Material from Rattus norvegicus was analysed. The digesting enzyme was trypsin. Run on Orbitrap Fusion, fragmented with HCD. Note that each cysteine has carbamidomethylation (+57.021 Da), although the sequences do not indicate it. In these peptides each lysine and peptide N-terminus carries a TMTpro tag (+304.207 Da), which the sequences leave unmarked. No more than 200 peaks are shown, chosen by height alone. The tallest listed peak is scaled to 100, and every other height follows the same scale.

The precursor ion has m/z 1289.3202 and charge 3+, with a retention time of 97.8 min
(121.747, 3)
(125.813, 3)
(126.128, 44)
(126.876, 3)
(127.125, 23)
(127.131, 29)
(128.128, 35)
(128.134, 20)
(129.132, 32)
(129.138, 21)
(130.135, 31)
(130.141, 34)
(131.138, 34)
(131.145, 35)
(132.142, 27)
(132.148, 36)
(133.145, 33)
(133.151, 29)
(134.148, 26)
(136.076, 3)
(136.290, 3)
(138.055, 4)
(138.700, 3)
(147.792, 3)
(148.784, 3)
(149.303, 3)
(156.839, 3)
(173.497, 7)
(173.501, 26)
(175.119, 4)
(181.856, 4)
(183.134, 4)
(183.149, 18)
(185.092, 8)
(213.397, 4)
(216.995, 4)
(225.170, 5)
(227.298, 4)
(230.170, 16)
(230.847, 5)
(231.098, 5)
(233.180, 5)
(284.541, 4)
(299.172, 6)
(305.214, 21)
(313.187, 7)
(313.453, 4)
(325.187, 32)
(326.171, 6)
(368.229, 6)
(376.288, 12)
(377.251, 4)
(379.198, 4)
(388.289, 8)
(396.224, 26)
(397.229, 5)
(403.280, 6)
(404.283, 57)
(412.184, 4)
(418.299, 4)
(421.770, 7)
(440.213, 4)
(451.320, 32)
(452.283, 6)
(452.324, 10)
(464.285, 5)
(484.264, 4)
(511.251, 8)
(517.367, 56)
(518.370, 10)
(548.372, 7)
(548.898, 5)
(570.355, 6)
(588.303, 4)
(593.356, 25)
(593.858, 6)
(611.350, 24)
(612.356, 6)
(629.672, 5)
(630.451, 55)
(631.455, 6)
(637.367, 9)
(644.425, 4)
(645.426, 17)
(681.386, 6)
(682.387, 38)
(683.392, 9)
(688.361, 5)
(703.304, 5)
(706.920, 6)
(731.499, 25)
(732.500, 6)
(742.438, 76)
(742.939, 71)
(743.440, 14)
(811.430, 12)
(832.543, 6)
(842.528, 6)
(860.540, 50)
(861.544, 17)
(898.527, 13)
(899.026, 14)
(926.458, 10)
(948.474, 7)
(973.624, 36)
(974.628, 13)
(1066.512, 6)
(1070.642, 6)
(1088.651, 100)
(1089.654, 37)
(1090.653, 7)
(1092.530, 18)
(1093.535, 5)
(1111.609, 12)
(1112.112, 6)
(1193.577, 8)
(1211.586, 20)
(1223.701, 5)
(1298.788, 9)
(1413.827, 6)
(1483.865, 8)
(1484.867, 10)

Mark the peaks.
451.32 = y1 | 611.35 = y2 | 682.39 = y3 | 811.43 = y4 | 926.46 = y5 | 404.28 = b1 | 517.37 = b2 | 630.45 = b3 | 731.50 = b4 | 860.54 = b5 | 973.62 = b6 | 1088.65 = b7 | 1298.79 = b9 | 1483.87 = b11 | 1211.59 = y8-CH4SO | 842.53 = b5-H2O | 1070.64 = b7-H2O | 376.29 = a1 | 832.54 = a5 | 231.10 = int. TE | 299.17 = int. INA | 313.19 = int. ALQ | 325.19 = int. PIN | 326.17 = int. IDP | 396.22 = int. PINA | 440.21 = int. DPIN | 637.37 = int. PINALQ | 136.08 = imm(Y) | 305.21 = cleaved tag | 126.13 = reporter ion | 127.13 = reporter ion | 127.13 = reporter ion | 128.13 = reporter ion | 128.13 = reporter ion | 129.13 = reporter ion | 129.14 = reporter ion | 130.14 = reporter ion | 130.14 = reporter ion | 131.14 = reporter ion | 131.15 = reporter ion | 132.14 = reporter ion | 132.15 = reporter ion | 133.15 = reporter ion | 133.15 = reporter ion | 134.15 = reporter ion | 397.23 = int. PINA isotope | 452.32 = y1 isotope | 518.37 = b2 isotope | 612.36 = y2 isotope | 631.46 = b3 isotope | 683.39 = y3 isotope | 732.50 = b4 isotope | 861.54 = b5 isotope | 974.63 = b6 isotope | 1089.65 = b7 isotope | 1090.65 = b7 2nd isotope | 1484.87 = b11 isotope

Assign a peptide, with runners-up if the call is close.
VIITEIDPINALQAAM[+15.9949]EGYEVTTM[+15.9949]DEACK
Assignment confidence: near certain, 99%

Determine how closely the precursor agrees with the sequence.
Compared with the calculated m/z (1289.3184), the error amounts to +1.4 ppm.

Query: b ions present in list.
b1, b2, b3, b4, b5, b6, b7, b9 and b11.

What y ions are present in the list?
y1, y2, y3, y4 and y5.

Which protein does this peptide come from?
Adenosylhomocysteinase (Ahcy, P10760), residues 239 to 267.